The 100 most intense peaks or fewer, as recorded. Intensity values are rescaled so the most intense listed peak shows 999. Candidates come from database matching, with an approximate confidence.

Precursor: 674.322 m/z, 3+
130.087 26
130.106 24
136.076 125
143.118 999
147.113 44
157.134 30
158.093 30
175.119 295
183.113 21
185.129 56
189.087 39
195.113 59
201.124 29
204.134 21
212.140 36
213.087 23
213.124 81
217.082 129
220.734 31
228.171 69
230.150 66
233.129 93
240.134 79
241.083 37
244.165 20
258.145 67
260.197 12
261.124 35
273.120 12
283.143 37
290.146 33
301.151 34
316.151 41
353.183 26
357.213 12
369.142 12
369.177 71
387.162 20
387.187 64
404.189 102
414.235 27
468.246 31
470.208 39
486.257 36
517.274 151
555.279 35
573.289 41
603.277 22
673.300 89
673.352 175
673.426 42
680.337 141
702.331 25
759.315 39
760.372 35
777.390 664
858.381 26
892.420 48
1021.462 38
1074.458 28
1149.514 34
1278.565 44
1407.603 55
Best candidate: (+57.02)-ISEVKEEQEDPYLNDR
Estimated probability: 75%
Fragment matches: y1 175.119; y2 290.146; y3 404.189; y4 517.274; y5 680.337; y6 777.390; y7 892.420; y8 1021.462; y9 1149.514; y10 1278.565; y11 1407.603; b2 258.145; b3 387.187; b4 486.257; y1-17 158.093; y2-17 273.120; y3-17 387.162; b2-18 240.134; b3-18 369.177; b4-18 468.246; a1 143.118; a2 230.150; internal SE-28 189.087; internal DP 213.087; internal SE 217.082; internal VK 228.171; internal PY-28 233.129; internal PY 261.124; internal SEV 316.151; internal EVK 357.213; internal PYLND 603.277; immonium Y 136.076

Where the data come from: Origin (species): Equus caballus. Recorded for this sample: material: synovial fluid; health: healthy; collection: post mortem, abattoir; extract: ProteoMiner low-abundance protein enrichment, on-bead tryptic digest. Protein cleavage by trypsin. Acquired on Q Exactive.